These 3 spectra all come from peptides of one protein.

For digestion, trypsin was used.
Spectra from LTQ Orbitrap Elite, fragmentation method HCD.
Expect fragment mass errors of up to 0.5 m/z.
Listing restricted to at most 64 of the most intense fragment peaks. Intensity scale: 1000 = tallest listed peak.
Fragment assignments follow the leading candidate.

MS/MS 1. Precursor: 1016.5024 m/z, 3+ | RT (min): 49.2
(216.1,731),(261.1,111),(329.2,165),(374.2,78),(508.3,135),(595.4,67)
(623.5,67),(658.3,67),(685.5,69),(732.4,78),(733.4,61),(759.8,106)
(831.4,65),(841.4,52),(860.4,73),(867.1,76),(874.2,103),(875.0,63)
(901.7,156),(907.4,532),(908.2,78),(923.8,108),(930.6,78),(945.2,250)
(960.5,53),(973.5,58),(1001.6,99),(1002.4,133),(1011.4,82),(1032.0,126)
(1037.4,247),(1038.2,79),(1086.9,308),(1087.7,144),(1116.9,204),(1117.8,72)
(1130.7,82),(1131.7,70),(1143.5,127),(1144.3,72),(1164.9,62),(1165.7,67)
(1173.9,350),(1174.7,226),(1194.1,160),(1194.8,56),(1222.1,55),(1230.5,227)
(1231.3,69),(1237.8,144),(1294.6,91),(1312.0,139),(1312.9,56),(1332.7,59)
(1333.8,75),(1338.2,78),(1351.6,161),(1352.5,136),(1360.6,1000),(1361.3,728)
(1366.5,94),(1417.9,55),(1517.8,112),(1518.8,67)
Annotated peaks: y4 (508.3), y5 (595.4), y6 (732.4), y7 (831.4), y8 (960.5), y10 (1130.7), y11++ (623.5), y12 (1332.7), y14 (1517.8), y14++ (759.8), y17++ (930.6), y19++ (1032.0), y21++ (1116.9), y22++ (1173.9), y23++ (1230.5), y24++ (1312.0), y25++ (1360.6), y25+++ (907.4), y26+++ (945.2), b2 (216.1), b3 (329.2), b13 (1417.9), y25-NH3++ or y25-H2O++ (1351.6), y10 M+1 (1131.7), y14 M+1 (1518.8)
Likeliest peptide: TNLPYINGLSDQTLGQSDGLEVHSPYTK
Match confidence: very high, 99%

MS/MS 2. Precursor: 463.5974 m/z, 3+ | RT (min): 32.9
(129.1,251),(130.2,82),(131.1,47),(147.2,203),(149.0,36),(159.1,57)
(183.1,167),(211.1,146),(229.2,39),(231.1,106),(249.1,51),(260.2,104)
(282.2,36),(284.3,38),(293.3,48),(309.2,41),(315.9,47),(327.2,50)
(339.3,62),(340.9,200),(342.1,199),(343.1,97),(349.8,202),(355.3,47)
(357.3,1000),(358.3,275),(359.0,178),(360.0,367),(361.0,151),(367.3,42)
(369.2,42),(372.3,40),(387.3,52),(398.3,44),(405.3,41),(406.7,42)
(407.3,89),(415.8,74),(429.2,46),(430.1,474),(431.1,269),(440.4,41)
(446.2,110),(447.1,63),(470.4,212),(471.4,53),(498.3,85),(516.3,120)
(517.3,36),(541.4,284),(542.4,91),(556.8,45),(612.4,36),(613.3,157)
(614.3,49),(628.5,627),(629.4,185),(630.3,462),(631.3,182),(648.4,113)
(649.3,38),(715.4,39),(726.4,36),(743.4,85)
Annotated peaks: y1 (147.2), y2 (260.2), y3 (357.3), y4 (470.4), y5 (541.4), y6 (628.5), b3 (405.3), b5 (648.4), y1-H2O (129.1), y3-H2O (339.3), b3-H2O (387.3), b4-H2O (516.3), b6-H2O (743.4), a2 (249.1), y11++ or b5-H2O (630.3), y3 M+1 (358.3), y4 M+1 (471.4), y5 M+1 (542.4), y6 M+1 (629.4), b5 M+1 (649.3)
Likeliest peptide: EFKENISALPLK
Match confidence: very high, 99%

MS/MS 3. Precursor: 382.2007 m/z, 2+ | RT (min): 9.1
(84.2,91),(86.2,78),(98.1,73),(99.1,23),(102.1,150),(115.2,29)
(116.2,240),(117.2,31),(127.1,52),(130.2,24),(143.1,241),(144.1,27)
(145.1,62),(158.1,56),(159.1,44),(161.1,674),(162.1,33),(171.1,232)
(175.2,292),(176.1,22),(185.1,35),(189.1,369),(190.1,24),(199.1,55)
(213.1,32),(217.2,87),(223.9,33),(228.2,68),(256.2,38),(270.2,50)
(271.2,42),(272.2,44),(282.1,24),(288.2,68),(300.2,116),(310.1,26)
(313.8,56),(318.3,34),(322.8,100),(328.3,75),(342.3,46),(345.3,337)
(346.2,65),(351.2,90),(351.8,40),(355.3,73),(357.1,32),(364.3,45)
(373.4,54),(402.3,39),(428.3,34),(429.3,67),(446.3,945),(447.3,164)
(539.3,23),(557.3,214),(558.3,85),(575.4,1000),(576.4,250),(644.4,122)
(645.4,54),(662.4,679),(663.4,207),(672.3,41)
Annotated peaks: y1 (175.2), y3 (345.3), y4 (446.3), y5 (575.4), y6 (662.4), b2 (189.1), y1-NH3 (158.1), y2-H2O (270.2), y3-NH3 (328.3), y4-H2O (428.3), y4-NH3 (429.3), y5-H2O (557.3), y6-H2O (644.4), y6-H2O++ (322.8), b2-H2O (171.1), b3-H2O (300.2), a2 (161.1), immonium L/I (86.2), y4 M+1 (447.3), y5 M+1 (576.4), y6 M+1 (663.4)
Likeliest peptide: TSETGIR
Match confidence: very high, 99%

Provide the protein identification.
Peptidase S74 domain-containing protein (Ccel_1519, B8I245, Ruminiclostridium cellulolyticum).